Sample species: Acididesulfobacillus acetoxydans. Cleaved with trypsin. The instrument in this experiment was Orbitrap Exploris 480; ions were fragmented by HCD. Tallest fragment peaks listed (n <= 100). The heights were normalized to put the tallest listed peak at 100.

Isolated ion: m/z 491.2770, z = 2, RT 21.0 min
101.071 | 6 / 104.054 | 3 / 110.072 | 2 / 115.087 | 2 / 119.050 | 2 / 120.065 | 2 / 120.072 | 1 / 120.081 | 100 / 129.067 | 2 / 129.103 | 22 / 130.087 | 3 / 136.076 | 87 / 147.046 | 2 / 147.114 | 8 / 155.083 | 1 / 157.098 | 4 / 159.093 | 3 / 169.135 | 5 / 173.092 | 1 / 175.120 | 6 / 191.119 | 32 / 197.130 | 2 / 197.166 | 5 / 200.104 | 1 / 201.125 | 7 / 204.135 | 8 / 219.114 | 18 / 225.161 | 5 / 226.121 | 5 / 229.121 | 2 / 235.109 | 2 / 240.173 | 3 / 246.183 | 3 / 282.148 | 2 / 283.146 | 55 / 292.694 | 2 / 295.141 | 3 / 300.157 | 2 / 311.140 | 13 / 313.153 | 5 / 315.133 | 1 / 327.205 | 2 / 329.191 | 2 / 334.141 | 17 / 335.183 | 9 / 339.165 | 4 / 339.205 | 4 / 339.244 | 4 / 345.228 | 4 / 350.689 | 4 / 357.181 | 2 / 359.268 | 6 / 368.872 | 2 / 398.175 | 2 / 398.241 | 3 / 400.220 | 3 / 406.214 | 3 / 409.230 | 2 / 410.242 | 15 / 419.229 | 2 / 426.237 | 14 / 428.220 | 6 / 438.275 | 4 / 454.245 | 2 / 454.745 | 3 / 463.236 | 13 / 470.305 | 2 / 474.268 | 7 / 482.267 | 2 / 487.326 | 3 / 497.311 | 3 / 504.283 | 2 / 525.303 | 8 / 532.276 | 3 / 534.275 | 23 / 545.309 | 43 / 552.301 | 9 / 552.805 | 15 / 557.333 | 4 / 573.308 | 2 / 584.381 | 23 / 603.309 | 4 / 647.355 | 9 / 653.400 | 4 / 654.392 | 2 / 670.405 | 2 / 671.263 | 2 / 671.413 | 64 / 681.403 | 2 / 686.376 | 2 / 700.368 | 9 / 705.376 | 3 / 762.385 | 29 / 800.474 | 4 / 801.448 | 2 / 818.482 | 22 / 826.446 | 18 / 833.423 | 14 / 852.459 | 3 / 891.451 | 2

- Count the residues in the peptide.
  8 residues.

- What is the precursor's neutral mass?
  A neutral mass of 980.539 Da follows from (m/z − 1.00728) × 2.

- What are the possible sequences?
  #1 YFSPQLVK, very strong

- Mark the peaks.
  imm. Q: 101.071
imm. F: 120.081
y1-H2O: 129.103
y1-NH3: 130.087
imm. Y: 136.076
y1: 147.114
internal-PQ: 226.121
internal-FS: 235.109
y2: 246.183
a2: 283.146
y5++: 292.694
internal-SPQ-H2O: 295.141
b2: 311.140
internal-SPQ: 313.153
y6-H2O++: 327.205
internal-PQL: 339.205
y3: 359.268
b3: 398.175
internal-SPQL: 426.237
internal-PQLV: 438.275
y4-NH3: 470.305
parent-H2O++: 482.267
y4: 487.326
y5: 584.381
y6-H2O: 653.400
y6-NH3: 654.392
y6: 671.413
y7-H2O: 800.474
y7: 818.482
Probably mixed in: FADIAGAMGK (2+, m/z 490.75): y2 204.135, b2 219.114, b3 334.141, y4 406.214, y5 463.236, y6 534.275, y7 647.355, y8 762.385, y9 833.423